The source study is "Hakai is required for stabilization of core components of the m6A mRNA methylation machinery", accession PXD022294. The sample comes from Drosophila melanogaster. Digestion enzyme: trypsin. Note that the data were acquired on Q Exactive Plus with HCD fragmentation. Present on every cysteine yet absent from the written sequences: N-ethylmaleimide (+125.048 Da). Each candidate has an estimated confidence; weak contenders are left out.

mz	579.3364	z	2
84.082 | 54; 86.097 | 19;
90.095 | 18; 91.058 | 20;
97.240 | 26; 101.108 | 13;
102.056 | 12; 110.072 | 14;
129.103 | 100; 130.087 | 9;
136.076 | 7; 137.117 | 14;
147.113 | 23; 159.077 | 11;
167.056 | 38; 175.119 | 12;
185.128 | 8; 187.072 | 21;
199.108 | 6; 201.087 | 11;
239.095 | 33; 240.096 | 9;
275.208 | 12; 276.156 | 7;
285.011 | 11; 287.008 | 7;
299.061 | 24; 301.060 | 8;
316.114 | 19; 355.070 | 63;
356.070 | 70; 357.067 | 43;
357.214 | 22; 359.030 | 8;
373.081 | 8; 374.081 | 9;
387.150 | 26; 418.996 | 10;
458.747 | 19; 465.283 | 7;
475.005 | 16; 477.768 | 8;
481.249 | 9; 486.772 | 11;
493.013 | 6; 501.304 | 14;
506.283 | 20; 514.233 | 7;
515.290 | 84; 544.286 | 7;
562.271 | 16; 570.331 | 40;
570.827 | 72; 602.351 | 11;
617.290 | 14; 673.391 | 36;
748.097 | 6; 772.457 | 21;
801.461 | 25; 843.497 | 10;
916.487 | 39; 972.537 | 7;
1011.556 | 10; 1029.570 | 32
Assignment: KLDQLRQEK
Confidence: firm
Next best: none found
PTMs: none
Error: +1.6 ppm
Observed mass: 1156.658 Da
Explained peaks:
147.11	y(1)
276.16	y(2)
801.46	y(6)
916.49	y(7)
458.75	y(7) 2+
1029.57	y(8)
515.29	y(8) 2+
357.21	b(3)
1011.56	b(8)
506.28	b(8) 2+
129.10	y(1)-H2O
130.09	y(1)-NH3
101.11	a(1)
570.33	p-H2O 2+
570.83	p-NH3 2+
84.08	immonium K-NH3
86.10	immonium L/I
102.06	immonium E